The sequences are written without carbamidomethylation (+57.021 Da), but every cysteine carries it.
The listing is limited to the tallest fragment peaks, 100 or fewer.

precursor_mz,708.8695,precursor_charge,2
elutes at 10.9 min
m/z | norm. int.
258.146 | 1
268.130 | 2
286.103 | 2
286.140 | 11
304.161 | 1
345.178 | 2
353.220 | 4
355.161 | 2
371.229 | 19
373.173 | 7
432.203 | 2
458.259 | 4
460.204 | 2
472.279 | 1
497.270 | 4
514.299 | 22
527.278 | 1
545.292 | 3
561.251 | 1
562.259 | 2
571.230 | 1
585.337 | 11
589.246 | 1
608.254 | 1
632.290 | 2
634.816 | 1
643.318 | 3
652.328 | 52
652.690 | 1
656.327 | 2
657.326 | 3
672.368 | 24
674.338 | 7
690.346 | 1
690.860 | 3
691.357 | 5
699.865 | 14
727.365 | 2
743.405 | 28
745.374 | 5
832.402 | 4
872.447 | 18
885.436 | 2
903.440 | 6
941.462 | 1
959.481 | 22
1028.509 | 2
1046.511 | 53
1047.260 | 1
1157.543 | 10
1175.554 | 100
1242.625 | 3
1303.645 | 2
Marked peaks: y11+ 1175.554, y10+ 1046.511, y12++ 652.328, y7+ 743.405, y6+ 672.368, y9+ 959.481, y4+ 514.299, b3+ 371.229, y8+ 872.447, precursor-H2O++ 699.865, y5+ 585.337, y11-H2O+ 1157.543, b6+ 674.338, b9+ 903.440, b7+ 745.374, b3-H2O+ 353.220, b8+ 832.402, b4+ 458.259, y4-NH3+ 497.270, y12-H2O++ 643.318, b5+ 545.292, b12+ 1242.625, y10-H2O+ 1028.509, b6-H2O+ 656.327, b9-H2O+ 885.436, int KES 345.178, y12+ 1303.645, b7-H2O+ 727.365, b5-H2O+ 527.278, y9-H2O+ 941.462, y2+ 304.161, int KE 258.146
Assignment: IKESSEASAPLER
Match confidence: 0.99
Elemental formula: C59H101N17O23
Calculated monoisotopic mass: 1415.7256 Da
Bond coverage: 11 of 12
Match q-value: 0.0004
Precursor neutral mass: 1415.724 Da
Cleavage: one end was not made by the enzyme
Residues whose order the peaks leave open: P10-L11

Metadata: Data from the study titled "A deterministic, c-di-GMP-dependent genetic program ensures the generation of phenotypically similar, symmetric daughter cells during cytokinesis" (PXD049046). Taxon: Myxococcus xanthus. The peptides result from digestion with trypsin. Spectra were acquired by HCD fragmentation; the instrument was Orbitrap Exploris 480.